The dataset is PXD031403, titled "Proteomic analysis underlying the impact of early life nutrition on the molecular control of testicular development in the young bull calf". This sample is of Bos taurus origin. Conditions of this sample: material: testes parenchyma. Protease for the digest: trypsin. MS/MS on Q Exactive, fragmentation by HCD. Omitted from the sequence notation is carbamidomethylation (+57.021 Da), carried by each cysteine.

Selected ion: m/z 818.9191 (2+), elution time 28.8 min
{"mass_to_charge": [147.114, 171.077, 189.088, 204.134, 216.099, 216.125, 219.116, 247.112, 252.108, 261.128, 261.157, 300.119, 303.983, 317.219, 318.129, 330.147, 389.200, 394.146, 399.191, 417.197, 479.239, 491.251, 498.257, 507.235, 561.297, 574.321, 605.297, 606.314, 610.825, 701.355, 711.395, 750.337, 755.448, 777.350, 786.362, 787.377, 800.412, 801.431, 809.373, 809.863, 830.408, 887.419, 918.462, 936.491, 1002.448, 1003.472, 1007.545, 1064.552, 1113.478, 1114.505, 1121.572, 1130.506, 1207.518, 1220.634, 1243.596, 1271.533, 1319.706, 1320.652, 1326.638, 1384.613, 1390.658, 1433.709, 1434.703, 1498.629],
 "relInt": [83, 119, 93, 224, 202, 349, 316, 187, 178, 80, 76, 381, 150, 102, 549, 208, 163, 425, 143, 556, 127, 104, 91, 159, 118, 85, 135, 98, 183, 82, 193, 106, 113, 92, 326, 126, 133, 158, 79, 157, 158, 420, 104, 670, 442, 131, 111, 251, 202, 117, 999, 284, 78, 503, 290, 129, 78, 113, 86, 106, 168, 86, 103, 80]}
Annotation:
| m/z | ion |
|---|---|
| 147.114 | y1+ |
| 171.077 | b2-H2O+ |
| 189.088 | b2+ |
| 204.134 | y2+ |
| 300.119 | b3-H2O+ |
| 317.219 | y3+ |
| 318.129 | b3+ |
| 399.191 | b4-H2O+ |
| 417.197 | b4+ |
| 498.257 | b5-H2O+ |
| 561.297 | y11++ |
| 574.321 | y5+ |
| 610.825 | y12++ |
| 701.355 | b8+ |
| 936.491 | y8+ |
| 1007.545 | y9+ |
| 1064.552 | y10+ |
| 1121.572 | y11+ |
| 1220.634 | y12+ |
| 1319.706 | y13+ |
| 1433.709 | b14+ |
| 1434.703 | b14+ 13C |
Proposed peptide: STEVVGGAPQHEQIGK [very strong, 99%]
Modifications: none
Elemental formula: C69H113N21O25
Theoretical neutral mass: 1635.8216 Da
Share of listed intensity explained: 43%
Cleavages seen: 11 of 15
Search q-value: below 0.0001
From protein: Integrin subunit alpha 4 (ITGA4, F1MEF6)
Residues: 265-280
Taxon: Bos taurus
Order not shown by the fragments: S1-T2, P9-H11, E12-Q13